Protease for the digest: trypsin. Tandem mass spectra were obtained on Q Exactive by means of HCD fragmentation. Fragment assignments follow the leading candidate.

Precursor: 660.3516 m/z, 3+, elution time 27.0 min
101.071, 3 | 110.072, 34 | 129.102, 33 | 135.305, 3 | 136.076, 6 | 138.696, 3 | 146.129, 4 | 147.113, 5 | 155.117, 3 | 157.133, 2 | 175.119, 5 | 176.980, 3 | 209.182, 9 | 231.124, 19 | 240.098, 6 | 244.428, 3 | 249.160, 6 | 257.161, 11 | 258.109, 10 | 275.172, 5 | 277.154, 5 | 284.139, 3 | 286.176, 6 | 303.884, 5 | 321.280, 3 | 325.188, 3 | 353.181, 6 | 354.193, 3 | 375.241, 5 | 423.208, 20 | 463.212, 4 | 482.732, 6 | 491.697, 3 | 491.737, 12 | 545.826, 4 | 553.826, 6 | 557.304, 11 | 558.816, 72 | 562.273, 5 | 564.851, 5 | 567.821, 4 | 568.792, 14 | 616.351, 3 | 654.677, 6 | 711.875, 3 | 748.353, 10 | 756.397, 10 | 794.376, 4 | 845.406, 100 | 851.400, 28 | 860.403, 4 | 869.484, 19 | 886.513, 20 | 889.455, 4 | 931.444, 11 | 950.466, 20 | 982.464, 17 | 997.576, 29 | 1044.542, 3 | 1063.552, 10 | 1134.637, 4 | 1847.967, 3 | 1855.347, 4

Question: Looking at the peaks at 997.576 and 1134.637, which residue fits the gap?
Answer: The residue matching the gap of 137.061 is histidine (H), residue mass 137.059.

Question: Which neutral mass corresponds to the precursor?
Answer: 1978.033 Da, i.e. (m/z − 1.00728) × 3.

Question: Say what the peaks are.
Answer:
175.119 y1
463.212 y3
562.273 y4
748.353 y5
845.406 y6
423.208 y6++
982.464 y7
491.737 y7++
711.875 y11++
557.304 b5
756.397 b7
869.484 b8
997.576 b9
1134.637 b10
567.821 b10++
616.351 b11++
558.816 b10-H2O++
654.677 prec-NH3+++
284.139 internal-PW
286.176 internal-ITA
101.071 Q immonium
110.072 H immonium

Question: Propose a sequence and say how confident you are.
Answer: RITADQALKHPWVC(+57.02)QR (99%)

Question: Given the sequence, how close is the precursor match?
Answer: Error +0.5 ppm vs. calculated m/z 660.3513.

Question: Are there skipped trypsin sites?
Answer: 2 altogether: after R1 and K9.

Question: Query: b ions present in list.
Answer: b5, b7, b8, b9, b10 and b11.